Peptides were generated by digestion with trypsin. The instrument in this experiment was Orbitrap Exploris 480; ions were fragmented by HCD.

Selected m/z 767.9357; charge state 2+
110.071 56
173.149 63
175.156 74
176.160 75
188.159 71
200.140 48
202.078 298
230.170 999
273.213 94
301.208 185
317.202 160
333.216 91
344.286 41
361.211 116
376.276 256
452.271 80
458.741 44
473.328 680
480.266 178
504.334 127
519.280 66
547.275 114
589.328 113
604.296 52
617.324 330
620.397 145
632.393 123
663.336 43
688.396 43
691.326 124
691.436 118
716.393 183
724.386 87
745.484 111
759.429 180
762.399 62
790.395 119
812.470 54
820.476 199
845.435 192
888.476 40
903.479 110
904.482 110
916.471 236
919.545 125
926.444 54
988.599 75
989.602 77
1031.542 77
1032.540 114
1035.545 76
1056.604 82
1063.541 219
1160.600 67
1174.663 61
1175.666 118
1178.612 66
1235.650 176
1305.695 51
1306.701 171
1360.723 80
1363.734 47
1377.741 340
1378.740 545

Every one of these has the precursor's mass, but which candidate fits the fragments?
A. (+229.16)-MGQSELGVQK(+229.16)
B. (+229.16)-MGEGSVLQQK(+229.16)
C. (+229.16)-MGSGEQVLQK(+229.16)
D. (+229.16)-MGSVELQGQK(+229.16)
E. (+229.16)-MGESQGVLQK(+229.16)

Option: B; peptide: (+229.16)-MGEGSVLQQK(+229.16). Matched b and y ions: 6 for A, 13 for B, 6 for C, 5 for D and 7 for E.

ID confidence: 99%
Peaks accounted for:
tag ion	230.170
a1	333.216
b1	361.211
y1	376.276
y2	504.334
a3	519.280
b3	547.275
b4	604.296
y3	632.393
a5	663.336
b5	691.326
y4	745.484
precursor-NH3++	759.429
a6	762.399
b6	790.395
b7	903.479
b7 isotope	904.482
y7	988.599
y7 isotope	989.602
b8	1031.542
y9	1174.663